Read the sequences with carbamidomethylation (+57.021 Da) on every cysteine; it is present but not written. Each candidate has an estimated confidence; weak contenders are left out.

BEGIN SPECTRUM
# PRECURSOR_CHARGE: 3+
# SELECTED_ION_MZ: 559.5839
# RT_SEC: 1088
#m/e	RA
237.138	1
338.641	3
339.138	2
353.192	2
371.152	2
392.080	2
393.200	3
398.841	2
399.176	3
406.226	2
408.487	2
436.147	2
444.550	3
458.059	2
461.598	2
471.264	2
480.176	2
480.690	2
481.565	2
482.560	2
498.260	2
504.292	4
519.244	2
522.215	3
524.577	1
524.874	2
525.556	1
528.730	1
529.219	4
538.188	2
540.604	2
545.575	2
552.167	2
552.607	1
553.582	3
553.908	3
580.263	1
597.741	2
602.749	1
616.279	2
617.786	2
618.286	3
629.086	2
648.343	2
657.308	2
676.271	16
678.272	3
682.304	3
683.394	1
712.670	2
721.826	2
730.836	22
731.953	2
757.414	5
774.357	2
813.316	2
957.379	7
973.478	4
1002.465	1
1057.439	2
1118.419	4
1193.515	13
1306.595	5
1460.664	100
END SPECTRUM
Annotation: 676.271 = y5+, 338.641 = y5++, 813.316 = y6+ +H, 957.379 = y8+ +SG, 528.730 = y9++ +V, 1193.515 = y10+ +H, 1306.595 = y11+ +I, 682.304 = y12++ +G, 1460.664 = y13+ +P, 730.836 = y13++, 371.152 = b4+, 721.826 = y13-H2O++, 553.582 = prec-H2O+++, 553.908 = prec-NH3+++, 504.292 = int(PGIHV), 529.219 = int(PCRD)
Rank 1: DTPGIHVSGHPCRDE, 99%
Modified residues: only the fixed ones
Monoisotopic mass: 1675.7373 Da
Intensity explained: 65%
Backbone bonds with an ion: 8 of 14
Organism: Caulobacter vibrioides
Observed mass: 1675.730 Da
Peptide ends: one end was not made by the enzyme
Order not shown by the fragments: D1-T2, S8-G9, P11-E15

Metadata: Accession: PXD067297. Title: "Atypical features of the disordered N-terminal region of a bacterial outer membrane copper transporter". Organism: Caulobacter vibrioides NA1000. Sample details: strain: NA1000; medium: PYE. Digestion was done with trypsin. MS instrument: timsTOF Pro.